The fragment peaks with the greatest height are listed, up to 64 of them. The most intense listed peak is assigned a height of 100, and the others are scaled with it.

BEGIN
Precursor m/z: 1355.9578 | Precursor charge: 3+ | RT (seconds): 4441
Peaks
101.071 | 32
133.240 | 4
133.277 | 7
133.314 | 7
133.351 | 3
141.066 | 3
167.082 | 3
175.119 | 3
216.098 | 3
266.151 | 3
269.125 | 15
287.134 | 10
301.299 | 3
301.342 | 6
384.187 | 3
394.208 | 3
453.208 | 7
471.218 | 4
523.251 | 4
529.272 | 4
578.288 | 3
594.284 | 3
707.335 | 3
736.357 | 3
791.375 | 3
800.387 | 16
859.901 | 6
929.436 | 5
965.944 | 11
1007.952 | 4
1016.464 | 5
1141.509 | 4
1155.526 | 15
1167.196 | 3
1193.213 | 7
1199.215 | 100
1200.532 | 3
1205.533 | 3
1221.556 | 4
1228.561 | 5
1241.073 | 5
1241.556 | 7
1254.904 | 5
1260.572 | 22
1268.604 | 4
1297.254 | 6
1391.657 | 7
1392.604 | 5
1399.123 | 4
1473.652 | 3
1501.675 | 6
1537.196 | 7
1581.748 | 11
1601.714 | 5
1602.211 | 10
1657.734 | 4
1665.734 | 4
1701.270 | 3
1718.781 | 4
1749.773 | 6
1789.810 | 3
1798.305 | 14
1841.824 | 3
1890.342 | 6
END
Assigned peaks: 101.071 is Q immonium, 141.066 is b2-H2O, 175.119 is y1, 216.098 is internal-SQ, 266.151 is internal-PPA, 269.125 is b3-H2O, 287.134 is b3, 384.187 is b4, 394.208 is internal-PPAQ, 453.208 is b5-H2O, 471.218 is b5, 523.251 is internal-PPAQE, 529.272 is y4, 578.288 is internal-PSPPAQ, 594.284 is internal-PPAQEA, 736.357 is b8, 791.375 is y14²⁺, 800.387 is y7, 859.901 is y15²⁺, 929.436 is y8, 965.944 is y17²⁺, 1007.952 is y18-NH3²⁺, 1016.464 is y18²⁺, 1141.509 is y20²⁺, 1155.526 is y10, 1205.533 is y21²⁺, 1241.073 is y22²⁺, 1260.572 is y35³⁺, 1268.604 is y11, 1391.657 is y25²⁺, 1501.675 is y27²⁺, 1537.196 is y28²⁺, 1581.748 is y14, 1601.714 is y29²⁺, 1602.211 is y29²⁺ 13C, 1665.734 is y30²⁺, 1701.270 is y31²⁺, 1718.781 is y15, 1749.773 is y32²⁺, 1789.810 is y33-NH3²⁺, 1798.305 is y33²⁺, 1841.824 is y34²⁺, 1890.342 is y35²⁺
Suggested sequence: ASQPSPPAQEAGYSTLAQSYTPDHPSELPEEPSSPQER
Est. probability: 99%
Also possible: n/a
Calculated monoisotopic mass: 4064.8512 Da; Share of listed intensity explained: 61%; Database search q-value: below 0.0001; Protein: Microtubule-associated protein 2 (Map2, P20357); Residues: 622-659; Organism: Mus musculus; Observed mass: 4064.852 Da; Residues whose order the peaks leave open: A1-Q3, G12-Y13, S14-L16, S19-Y20, P22-D23, P25-E27, P29-E30, P32-S34, P35-E37

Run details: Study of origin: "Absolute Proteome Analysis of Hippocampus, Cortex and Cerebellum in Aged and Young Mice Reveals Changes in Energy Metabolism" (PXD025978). Sampled organism(s): Mus musculus. Recorded for this sample: strain: C57BL/10J; extract: SDS lysate, MED FASP LysC and trypsin digest. Peptides were generated by digestion with trypsin. These are HCD spectra acquired on Q Exactive HF.